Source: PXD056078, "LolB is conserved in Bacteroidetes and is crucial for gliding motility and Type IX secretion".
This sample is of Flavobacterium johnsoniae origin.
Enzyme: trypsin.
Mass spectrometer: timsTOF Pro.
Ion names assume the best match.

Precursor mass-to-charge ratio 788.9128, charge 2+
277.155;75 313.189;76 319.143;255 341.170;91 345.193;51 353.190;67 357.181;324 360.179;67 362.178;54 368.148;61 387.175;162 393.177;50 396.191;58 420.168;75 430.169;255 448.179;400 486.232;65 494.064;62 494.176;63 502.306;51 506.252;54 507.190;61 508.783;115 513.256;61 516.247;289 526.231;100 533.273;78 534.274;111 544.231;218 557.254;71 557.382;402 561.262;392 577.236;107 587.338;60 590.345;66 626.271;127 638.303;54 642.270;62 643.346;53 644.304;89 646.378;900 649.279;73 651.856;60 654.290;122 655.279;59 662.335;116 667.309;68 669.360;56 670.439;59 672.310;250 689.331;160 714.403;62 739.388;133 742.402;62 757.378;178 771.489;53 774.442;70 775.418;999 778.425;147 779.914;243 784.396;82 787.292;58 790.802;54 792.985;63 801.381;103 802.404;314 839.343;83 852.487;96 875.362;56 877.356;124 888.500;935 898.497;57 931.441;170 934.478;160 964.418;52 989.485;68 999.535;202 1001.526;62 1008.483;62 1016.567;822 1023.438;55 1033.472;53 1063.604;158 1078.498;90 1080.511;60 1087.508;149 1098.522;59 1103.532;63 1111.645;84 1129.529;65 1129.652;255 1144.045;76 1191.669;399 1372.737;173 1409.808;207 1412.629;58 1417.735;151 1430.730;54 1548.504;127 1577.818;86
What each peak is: 646.378 (y(6)) | 775.418 (y(7) +E) | 888.500 (y(8) +I) | 1016.567 (y(9) +Q) | 508.783 (y(9)^2+) | 1129.652 (y(10) +L) | 1372.737 (y(12) +NE) | 319.143 (b(3) +GFN) | 448.179 (b(4) +E) | 561.262 (b(5) +L) | 689.331 (b(6) +Q) | 802.404 (b(7) +I) | 931.441 (b(8) +E) | 1430.730 (b(13)) | 999.535 (y(9)-NH3) | 1111.645 (y(10)-H2O) | 430.169 (b(4)-H2O) | 544.231 (b(5)-NH3) | 672.310 (b(6)-NH3) | 784.396 (b(7)-H2O) | 533.273 (a(5)) | 779.914 (prec-H2O^2+)
Call: GFNELQIEGSEIIK, 0.99
Theoretical neutral mass: 1575.8144 Da
Mass error: -2.1 ppm
Share of listed intensity explained: 50%
Bond coverage: 8 of 13
Measured neutral mass: 1575.811 Da
Residues whose order the peaks leave open: G1-F2, G9-I13